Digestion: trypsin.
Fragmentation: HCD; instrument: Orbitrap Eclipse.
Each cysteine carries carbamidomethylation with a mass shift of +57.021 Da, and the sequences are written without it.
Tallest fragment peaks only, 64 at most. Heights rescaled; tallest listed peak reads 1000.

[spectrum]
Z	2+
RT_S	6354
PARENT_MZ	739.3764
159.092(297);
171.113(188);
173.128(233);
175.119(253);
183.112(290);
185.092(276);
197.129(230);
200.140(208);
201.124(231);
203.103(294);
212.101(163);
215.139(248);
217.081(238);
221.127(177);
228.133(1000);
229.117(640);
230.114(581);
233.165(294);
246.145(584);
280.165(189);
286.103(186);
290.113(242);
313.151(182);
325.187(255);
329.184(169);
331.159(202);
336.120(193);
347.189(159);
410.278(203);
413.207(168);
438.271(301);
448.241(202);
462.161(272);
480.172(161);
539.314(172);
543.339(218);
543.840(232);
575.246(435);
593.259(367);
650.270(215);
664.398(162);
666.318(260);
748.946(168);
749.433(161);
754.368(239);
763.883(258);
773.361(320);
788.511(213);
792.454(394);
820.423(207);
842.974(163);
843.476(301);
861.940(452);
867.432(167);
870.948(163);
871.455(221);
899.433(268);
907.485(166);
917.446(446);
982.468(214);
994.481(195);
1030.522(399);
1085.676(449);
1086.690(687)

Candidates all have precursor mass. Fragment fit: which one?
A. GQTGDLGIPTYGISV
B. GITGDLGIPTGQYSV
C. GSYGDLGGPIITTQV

GSYGDLGGPIITTQV, candidate C. Looking at matched b and y ions, we get 0 for A, 2 for B and 8 for C.

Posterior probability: 99%
Peak identities: 212.10: int(GGP); 228.13: y2-H2O; 229.12: y2-NH3; 246.15: y2; 290.11: b3-H2O; 313.15: int(TTQ-H2O); 325.19: int(LGGP); 329.18: y3-H2O; 331.16: int(TTQ); 336.12: int(YGD); 347.19: y3; 448.24: y4; 462.16: b5-H2O; 480.17: b5; 575.25: b6-H2O; 593.26: b6; 650.27: b7; 899.43: b10-H2O; 917.45: b10; 1030.52: b11